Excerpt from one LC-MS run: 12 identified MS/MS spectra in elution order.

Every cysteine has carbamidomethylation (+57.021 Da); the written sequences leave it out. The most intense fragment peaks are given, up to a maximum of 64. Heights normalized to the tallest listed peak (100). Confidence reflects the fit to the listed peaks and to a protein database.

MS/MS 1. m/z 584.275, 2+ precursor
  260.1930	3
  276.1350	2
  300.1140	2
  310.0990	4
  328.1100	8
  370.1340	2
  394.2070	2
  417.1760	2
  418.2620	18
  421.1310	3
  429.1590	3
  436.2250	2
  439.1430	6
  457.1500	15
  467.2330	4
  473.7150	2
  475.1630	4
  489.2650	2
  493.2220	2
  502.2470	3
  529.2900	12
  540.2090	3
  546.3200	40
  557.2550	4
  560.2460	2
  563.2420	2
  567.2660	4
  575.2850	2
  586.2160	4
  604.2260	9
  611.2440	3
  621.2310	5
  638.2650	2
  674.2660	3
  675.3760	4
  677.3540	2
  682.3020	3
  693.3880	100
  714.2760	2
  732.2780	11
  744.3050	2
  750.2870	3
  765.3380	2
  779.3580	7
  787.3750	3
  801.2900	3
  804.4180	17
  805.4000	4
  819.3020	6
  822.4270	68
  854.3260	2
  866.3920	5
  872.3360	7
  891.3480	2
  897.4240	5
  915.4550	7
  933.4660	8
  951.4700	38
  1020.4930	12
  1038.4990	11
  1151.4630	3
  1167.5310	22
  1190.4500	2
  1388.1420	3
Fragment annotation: 260.1930 (y2), 418.2620 (y4), 546.3200 (y5), 693.3880 (y6), 822.4270 (y7), 951.4700 (y8), 1038.4990 (y9), 475.1630 (b4), 750.2870 (b6), 529.2900 (y5-17), 675.3760 (y6-18), 804.4180 (y7-18), 805.4000 (y7-17), 933.4660 (y8-18), 467.2330 (y8-18(2+)), 1020.4930 (y9-18), 328.1100 (b3-18), 457.1500 (b4-18), 732.2780 (b6-18), 819.3020 (b7-18)
Ranking:
1. ESEEFQSAIK (confidence 99%)
Bonds covered: 7 of 9 | Protein match: Amine oxidase (PDIGIT_LOCUS6462, A0A9W4XIQ2)

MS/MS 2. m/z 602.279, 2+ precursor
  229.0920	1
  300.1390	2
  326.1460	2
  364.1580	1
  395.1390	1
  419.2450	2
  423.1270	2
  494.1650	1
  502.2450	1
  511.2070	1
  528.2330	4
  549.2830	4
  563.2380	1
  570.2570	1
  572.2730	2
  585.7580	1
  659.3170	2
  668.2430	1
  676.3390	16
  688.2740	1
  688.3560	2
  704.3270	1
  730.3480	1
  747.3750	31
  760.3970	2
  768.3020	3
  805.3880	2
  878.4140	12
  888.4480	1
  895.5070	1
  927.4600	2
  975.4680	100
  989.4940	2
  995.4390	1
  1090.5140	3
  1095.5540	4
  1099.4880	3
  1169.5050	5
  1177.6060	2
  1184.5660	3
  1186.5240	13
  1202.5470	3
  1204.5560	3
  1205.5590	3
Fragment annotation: 419.2450 (y3), 676.3390 (y5), 747.3750 (y6), 878.4140 (y7), 975.4680 (y8), 229.0920 (b2), 326.1460 (b3), 659.3170 (y5-17), 730.3480 (y6-17), 768.3020 (b7-17), 688.2740 (PMAQEM internal)
Ranking:
1. NNPMAQEMLR (confidence 99%)
Bonds covered: 5 of 9 | Protein match: Deubiquitination-protection protein dph1 (PDIGIT_LOCUS12926, A0A9W4USX6)

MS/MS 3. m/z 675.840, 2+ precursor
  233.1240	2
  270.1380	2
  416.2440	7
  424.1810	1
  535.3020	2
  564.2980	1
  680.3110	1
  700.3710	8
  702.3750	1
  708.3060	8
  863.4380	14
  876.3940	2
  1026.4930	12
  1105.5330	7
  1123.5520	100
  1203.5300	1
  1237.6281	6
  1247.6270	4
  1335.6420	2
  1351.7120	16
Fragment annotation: 416.2440 (y4), 700.3710 (y6), 863.4380 (y7), 1026.4930 (y8), 1123.5520 (y9), 535.3020 (y5-18), 1105.5330 (y9-18), 424.1810 (PYY internal), 708.3060 (PYYFH internal)
Ranking:
1. NLPYYFHPATK (confidence 99%)
Bonds covered: 5 of 10 | Protein match: Peptidyl-prolyl cis-trans isomerase (PDIGIT_LOCUS10497, A0A9W4XQX0)

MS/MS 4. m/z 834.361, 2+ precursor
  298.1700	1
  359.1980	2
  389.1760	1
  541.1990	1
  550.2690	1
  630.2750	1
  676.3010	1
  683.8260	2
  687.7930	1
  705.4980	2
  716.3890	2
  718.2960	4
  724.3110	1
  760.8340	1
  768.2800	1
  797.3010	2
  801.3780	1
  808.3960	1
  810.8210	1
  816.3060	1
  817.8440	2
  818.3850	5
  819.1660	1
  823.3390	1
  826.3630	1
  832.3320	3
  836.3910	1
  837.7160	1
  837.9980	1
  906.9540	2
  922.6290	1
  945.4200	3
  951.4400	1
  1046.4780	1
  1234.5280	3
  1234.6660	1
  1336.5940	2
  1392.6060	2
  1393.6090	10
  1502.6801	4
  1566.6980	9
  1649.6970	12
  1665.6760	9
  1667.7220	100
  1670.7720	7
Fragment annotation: 359.1980 (y3), 718.2960 (y6), 832.3320 (y8), 945.4200 (y9), 1046.4780 (y10), 1234.5280 (y12), 1392.6060 (y14), 760.8340 (y15(2+)), 836.3910 (b8), 687.7930 (y14-18(2+)), 1502.6801 (y15-18), 818.3850 (b8-18), 808.3960 (a8), 1667.7220 (precursor)
Ranking:
1. FQGTGMTLGGDDEPSR (confidence 90%)
Bonds covered: 8 of 15 | Protein match: Uncharacterized protein (PDIGIT_LOCUS2632, A0A9W4U757)

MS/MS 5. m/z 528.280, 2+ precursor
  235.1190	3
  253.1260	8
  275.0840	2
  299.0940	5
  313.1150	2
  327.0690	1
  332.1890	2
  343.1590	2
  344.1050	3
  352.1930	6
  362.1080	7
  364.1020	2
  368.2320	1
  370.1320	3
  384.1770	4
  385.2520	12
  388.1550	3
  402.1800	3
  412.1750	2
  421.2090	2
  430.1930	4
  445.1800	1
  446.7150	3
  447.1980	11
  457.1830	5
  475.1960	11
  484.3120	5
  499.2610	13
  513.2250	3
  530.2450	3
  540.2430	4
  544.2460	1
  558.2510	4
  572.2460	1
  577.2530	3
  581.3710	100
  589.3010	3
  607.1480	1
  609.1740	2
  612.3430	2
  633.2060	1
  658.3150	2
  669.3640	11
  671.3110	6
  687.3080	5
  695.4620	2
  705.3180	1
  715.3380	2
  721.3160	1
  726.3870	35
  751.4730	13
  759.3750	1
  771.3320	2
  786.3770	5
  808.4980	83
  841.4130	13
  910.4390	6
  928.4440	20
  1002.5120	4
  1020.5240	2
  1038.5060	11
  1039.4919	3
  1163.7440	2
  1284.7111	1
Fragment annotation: 385.2520 (y3), 484.3120 (y4), 581.3710 (y5), 751.4730 (y7), 808.4980 (y8), 362.1080 (b4), 475.1960 (b5), 572.2460 (b6), 671.3110 (b7), 368.2320 (y3-17), 344.1050 (b4-18), 457.1830 (b5-18), 447.1980 (a5), 544.2460 (a6)
Ranking:
1. SCGGLPVPIR (confidence 99%)
Bonds covered: 6 of 9 | Protein match: Uncharacterized protein (PDIGIT_LOCUS7240, A0A9W4UDH1)

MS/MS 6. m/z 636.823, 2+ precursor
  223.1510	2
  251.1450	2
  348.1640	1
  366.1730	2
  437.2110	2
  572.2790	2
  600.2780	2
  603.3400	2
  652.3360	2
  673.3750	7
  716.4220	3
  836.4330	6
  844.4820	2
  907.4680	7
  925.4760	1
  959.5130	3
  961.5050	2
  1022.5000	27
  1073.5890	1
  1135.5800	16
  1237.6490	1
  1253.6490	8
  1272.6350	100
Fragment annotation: 673.3750 (y5), 836.4330 (y6), 907.4680 (y7), 1022.5000 (y8), 1135.5800 (y9), 251.1450 (b2), 366.1730 (b3), 437.2110 (b4), 600.2780 (b5), 348.1640 (b3-18), 223.1510 (a2), 572.2790 (a5), 1272.6350 (precursor)
Ranking:
1. HLDAYWAQLR (confidence 99%)
Bonds covered: 5 of 9 | Protein match: Pyruvate carboxylase (PDIGIT_LOCUS14674, A0A9W4UVI6)

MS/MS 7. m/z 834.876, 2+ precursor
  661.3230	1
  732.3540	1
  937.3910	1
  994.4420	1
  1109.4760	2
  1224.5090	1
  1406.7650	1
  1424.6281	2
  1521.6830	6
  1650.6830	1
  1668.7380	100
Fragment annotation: 661.3230 (y6), 732.3540 (y7), 994.4420 (y9), 1109.4760 (y10), 1224.5090 (y11), 1424.6281 (y13), 1521.6830 (y14), 937.3910 (b8), 1668.7380 (precursor)
Ranking:
1. FPSLDDFDAGQTEAR (confidence 90%)
Bonds covered: 7 of 14 | Protein match: Clathrin light chain (PDIGIT_LOCUS14218, A0A9W4XUE6)

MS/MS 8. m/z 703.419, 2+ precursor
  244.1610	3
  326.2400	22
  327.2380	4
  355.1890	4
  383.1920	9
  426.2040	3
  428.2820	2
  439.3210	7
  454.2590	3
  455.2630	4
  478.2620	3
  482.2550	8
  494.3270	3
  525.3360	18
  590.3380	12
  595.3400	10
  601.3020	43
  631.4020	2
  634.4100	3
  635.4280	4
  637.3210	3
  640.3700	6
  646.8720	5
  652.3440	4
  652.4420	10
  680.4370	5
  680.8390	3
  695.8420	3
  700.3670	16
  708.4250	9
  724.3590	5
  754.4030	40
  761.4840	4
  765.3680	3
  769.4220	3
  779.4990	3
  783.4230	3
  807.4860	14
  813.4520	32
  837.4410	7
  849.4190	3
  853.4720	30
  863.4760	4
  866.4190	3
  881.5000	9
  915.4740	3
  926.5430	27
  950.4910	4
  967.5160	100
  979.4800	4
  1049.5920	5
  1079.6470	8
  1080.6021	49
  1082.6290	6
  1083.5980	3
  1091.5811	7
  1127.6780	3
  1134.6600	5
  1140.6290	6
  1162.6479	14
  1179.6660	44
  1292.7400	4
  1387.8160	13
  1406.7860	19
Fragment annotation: 244.1610 (y2), 428.2820 (y4), 525.3360 (y5), 640.3700 (y6), 754.4030 (y7), 853.4720 (y8), 967.5160 (y9), 1080.6021 (y10), 1179.6660 (y11), 590.3380 (y11(2+)), 1292.7400 (y12), 646.8720 (y12(2+)), 326.2400 (b3), 439.3210 (b4), 652.4420 (b6), 881.5000 (b8), 950.4910 (y9-17), 1162.6479 (y11-17), 863.4760 (b8-18)
Ranking:
1. IIVINVNDPLAPK (confidence 99%)
Bonds covered: 10 of 12 | Protein match: Inorganic pyrophosphatase (PDIGIT_LOCUS2079, A0A9W4U635)
Likely co-fragmented peptide: GPIDVLLVPGGGGTR (2+, m/z 704.39): 383.1920 (b4), 482.2550 (b5), 595.3400 (b6), 601.3020 (y7), 700.3670 (y8), 708.4250 (b7), 807.4860 (b8), 813.4520 (y9), 1140.6290 (y12)

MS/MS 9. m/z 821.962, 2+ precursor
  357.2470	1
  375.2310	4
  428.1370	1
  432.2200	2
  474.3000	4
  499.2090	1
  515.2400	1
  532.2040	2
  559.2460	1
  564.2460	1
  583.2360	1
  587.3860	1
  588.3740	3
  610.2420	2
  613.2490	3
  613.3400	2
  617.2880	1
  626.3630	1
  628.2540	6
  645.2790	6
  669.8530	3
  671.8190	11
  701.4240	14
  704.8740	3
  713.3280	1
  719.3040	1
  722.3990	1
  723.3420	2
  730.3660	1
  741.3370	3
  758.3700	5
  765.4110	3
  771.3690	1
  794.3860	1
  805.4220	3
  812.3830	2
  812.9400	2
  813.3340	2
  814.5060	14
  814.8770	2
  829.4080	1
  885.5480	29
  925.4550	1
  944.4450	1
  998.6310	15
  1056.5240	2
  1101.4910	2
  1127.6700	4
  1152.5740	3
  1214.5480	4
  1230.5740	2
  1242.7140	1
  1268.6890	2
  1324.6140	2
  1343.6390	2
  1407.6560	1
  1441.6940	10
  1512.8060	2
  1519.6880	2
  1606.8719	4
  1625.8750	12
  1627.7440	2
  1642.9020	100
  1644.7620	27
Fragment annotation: 375.2310 (y3), 474.3000 (y4), 587.3860 (y5), 701.4240 (y6), 814.5060 (y7), 885.5480 (y8), 998.6310 (y9), 1127.6700 (y10), 765.4110 (y14(2+)), 645.2790 (b6), 758.3700 (b7), 829.4080 (b8), 1056.5240 (b10), 1268.6890 (b12), 1512.8060 (y14-17), 499.2090 (b5-17), 628.2540 (b6-17), 741.3370 (b7-17), 812.3830 (b8-17), 925.4550 (b9-17), 1152.5740 (b11-17), 617.2880 (a6), 730.3660 (a7), 812.9400 (precursor-18(2+)), 1642.9020 (precursor)
Ranking:
1. LSSNNEIALNLVSIR (confidence 99%)
Bonds covered: 9 of 14 | Protein match: Uncharacterized protein (PDIGIT_LOCUS4815, A0A9W4UB72)

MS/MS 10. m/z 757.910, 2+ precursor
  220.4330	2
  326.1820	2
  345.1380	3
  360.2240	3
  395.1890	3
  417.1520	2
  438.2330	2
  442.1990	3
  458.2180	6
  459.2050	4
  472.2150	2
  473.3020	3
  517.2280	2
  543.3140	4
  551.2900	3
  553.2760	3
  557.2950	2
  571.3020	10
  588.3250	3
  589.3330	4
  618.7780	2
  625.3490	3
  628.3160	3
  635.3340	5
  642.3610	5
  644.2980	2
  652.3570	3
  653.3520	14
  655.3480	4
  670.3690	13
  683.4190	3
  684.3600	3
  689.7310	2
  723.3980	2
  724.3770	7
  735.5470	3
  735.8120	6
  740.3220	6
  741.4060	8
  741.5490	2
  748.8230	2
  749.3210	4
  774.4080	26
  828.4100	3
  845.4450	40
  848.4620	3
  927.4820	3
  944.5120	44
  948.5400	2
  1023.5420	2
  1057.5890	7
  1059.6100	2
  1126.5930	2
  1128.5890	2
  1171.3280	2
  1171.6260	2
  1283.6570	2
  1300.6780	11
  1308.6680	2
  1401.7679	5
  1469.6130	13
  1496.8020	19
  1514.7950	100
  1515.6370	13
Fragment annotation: 360.2240 (y3), 473.3020 (y4), 588.3250 (y5), 774.4080 (y6), 845.4450 (y7), 944.5120 (y8), 1057.5890 (y9), 1171.6260 (y10), 1300.6780 (y11), 458.2180 (b4), 571.3020 (b5), 670.3690 (b6), 741.4060 (b7), 927.4820 (b8), 828.4100 (y7-17), 1283.6570 (y11-17), 652.3570 (b6-18), 653.3520 (b6-17), 723.3980 (b7-18), 724.3770 (b7-17), 1514.7950 (precursor), 345.1380 (TEN internal), 472.2150 (VAWD internal)
Ranking:
1. LTENLVAWDIVNK (confidence 99%)
Bonds covered: 9 of 12 | Protein match: Mitochondrial integral membrane protein (PDIGIT_LOCUS1789, A0A9W4U5G9)

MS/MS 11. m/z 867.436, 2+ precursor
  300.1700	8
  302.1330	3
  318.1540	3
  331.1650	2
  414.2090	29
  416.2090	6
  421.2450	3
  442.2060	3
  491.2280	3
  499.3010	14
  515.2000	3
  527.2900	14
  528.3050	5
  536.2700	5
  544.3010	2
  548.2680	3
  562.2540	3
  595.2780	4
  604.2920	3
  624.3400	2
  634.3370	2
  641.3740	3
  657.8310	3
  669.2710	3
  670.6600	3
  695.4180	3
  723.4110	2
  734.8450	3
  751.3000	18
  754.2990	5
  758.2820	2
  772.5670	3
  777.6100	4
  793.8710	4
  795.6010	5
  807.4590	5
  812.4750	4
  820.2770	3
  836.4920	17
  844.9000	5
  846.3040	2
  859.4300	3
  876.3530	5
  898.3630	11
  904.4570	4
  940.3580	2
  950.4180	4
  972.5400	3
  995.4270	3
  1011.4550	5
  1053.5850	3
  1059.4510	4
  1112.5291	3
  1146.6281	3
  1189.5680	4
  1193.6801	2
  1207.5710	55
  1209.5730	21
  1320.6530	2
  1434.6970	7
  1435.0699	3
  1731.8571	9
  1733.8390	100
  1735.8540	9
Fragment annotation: 751.3000 (y6), 898.3630 (y7), 1011.4550 (y8), 1207.5710 (y10), 604.2920 (y10(2+)), 1320.6530 (y11), 1434.6970 (y12), 300.1700 (b2), 414.2090 (b3), 527.2900 (b4), 624.3400 (b5), 723.4110 (b6), 836.4920 (b7), 1189.5680 (y10-18), 595.2780 (y10-18(2+)), 1053.5850 (b9-17), 499.3010 (a4), 695.4180 (a6)
Ranking:
1. LWNLPVIFSCENNK (confidence 99%)
Bonds covered: 7 of 13 | Protein match: Pyruvate dehydrogenase E1 component subunit alpha (PDIGIT_LOCUS7555, A0A9W4UF00)

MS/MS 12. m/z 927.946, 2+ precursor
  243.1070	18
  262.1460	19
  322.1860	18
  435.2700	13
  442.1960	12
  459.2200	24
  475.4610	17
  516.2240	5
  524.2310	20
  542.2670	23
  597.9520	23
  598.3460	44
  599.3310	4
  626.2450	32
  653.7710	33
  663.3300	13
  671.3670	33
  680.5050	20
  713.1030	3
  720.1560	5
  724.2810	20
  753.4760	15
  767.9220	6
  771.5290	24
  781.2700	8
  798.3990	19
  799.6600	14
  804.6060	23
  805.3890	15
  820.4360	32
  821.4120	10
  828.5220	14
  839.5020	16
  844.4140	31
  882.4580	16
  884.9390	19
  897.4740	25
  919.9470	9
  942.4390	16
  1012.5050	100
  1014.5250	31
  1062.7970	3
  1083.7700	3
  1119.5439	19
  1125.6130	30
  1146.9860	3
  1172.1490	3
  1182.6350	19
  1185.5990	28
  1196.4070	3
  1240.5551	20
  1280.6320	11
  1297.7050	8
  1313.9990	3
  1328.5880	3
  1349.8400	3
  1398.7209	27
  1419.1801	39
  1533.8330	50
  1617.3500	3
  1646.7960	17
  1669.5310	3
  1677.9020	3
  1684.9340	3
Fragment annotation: 322.1860 (y2), 435.2700 (y3), 598.3460 (y4), 798.3990 (y6), 897.4740 (y7), 1012.5050 (y8), 1125.6130 (y9), 1182.6350 (y10), 820.4360 (y14(2+)), 1240.5551 (b12-17)
Ranking:
1. SQELTNGIDVAEYLFR (confidence 90%)
Bonds covered: 9 of 15 | Protein match: Pyruvate decarboxylase (PDIGIT_LOCUS11556, A0A9W4UQC2)

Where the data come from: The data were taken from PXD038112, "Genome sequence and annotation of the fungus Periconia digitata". This sample is of Periconia digitata origin. The sample: strain: Y3 (CNCM I-4278); material: mycelium. Digested with trypsin. Instrument for these spectra: timsTOF Pro.